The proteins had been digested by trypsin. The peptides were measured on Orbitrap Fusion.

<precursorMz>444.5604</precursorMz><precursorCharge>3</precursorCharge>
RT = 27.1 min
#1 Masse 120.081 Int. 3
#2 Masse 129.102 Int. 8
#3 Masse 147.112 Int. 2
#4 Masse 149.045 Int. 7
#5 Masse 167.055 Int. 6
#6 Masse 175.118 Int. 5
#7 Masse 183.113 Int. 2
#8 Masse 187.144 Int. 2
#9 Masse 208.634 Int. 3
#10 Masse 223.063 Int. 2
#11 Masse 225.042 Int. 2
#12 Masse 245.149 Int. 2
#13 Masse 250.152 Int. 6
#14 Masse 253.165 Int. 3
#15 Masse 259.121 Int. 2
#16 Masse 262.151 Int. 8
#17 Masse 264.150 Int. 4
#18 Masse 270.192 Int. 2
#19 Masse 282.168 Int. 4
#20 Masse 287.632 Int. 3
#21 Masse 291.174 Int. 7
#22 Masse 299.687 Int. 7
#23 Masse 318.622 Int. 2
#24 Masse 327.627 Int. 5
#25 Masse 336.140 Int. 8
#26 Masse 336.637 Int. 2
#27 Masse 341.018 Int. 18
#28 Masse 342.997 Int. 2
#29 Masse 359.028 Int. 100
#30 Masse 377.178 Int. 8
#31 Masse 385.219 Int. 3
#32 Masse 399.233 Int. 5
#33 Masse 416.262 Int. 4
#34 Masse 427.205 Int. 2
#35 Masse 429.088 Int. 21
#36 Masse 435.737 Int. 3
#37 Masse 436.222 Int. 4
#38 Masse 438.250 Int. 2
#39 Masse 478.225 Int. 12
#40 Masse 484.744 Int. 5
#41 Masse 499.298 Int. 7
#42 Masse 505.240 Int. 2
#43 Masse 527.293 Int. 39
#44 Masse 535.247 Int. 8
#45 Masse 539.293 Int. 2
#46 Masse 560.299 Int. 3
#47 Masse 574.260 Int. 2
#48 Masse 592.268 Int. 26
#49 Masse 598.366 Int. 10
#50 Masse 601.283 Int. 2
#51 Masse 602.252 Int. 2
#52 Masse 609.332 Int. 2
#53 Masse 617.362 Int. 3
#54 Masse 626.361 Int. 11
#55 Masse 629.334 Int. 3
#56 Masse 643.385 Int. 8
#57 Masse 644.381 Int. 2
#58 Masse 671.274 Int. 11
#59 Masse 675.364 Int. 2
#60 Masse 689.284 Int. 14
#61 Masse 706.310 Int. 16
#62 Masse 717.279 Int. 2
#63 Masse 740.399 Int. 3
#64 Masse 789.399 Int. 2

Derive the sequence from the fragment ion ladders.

Precursor record: m/z 444.5604 | charge 3+ | neutral mass 1330.659 Da.

y ladder from the C-terminus, baseline water + proton = 19.018:
y2 262.151: +243.133 = a gap that fits D + K, or R + S (order open)
y3 377.178: +115.027 = D
y4 478.225: +101.047 = T
y5 535.247: +57.022 = G
y6 592.268: +57.021 = G
y7 706.310: +114.042 = N
Whole peptide (MH+) minus the last y ion: 625.36 = a gap, not read here

b ions in order from the N-terminus, measured from a proton (1.007):
b2 270.192: +269.185 = a gap that fits L/I + R (order open)
b3 399.233: +129.041 = E
b4 527.293: +128.060 = Q
b5 626.361: +99.068 = V
b6 740.399: +114.038 = N

Putting the steps together: <269.185>EQVNGGTD<243.133>. This is not a full sequence.

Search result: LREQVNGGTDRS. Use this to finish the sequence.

269.185 = LR (calculated 269.185)
243.133 = RS (calculated 243.133)
Calculated mass 1330.659 Da; observed 1330.659 Da.

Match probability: 99%
Ions assigned:
262.151 → y(2)
377.178 → y(3)
478.225 → y(4)
535.247 → y(5)
592.268 → y(6)
706.310 → y(7)
270.192 → b(2)
399.233 → b(3)
527.293 → b(4)
264.150 → b(4)^2+
626.361 → b(5)
740.399 → b(6)
259.121 → y(5)-H2O^2+
574.260 → y(6)-H2O
287.632 → y(6)-H2O^2+
689.284 → y(7)-NH3
601.283 → y(11)-NH3^2+
253.165 → b(2)-NH3
609.332 → b(5)-NH3
499.298 → a(4)
598.366 → a(5)